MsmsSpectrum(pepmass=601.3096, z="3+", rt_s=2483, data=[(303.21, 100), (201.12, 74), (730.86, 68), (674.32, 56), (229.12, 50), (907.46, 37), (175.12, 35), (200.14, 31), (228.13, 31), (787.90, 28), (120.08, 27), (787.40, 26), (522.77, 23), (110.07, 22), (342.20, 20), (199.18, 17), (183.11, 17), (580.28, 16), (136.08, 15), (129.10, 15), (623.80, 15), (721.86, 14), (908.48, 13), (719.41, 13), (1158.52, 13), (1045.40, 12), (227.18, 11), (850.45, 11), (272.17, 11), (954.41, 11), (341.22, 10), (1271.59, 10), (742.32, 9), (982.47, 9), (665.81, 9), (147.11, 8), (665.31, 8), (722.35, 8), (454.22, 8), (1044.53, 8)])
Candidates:
#1 N(+0.98)LIITSDHGMTTVDKR (prob. 99%)
Modifications: deamidation on N1
Precursor mass error: +1.6 ppm
Intensity explained: 73%
Bonds covered: 11 of 15
Species: Homo sapiens
Neutral mass: 1800.907 Da
Order not fixed by the main ion series: N1-L2, T11-D14
Matched peaks: 110.07 Imm-H; 175.12 y1; 199.18 int. LI-CO; 201.12 a2; 227.18 int. LI; 229.12 b2; 303.21 y2; 342.20 b3; 522.77 y9++; 580.28 y10++; 623.80 y11++; 665.31 y12-H2O++; 665.81 y12-NH3++; 674.32 y12++; 719.41 y6; 721.86 y13-H2O++; 722.35 y13-NH3++; 730.86 y13++; 787.40 y14++; 787.90 y14++ isotope; 850.45 y7; 907.46 y8; 1044.53 y9

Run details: Sample from Homo sapiens. Fragment ions were generated by HCD.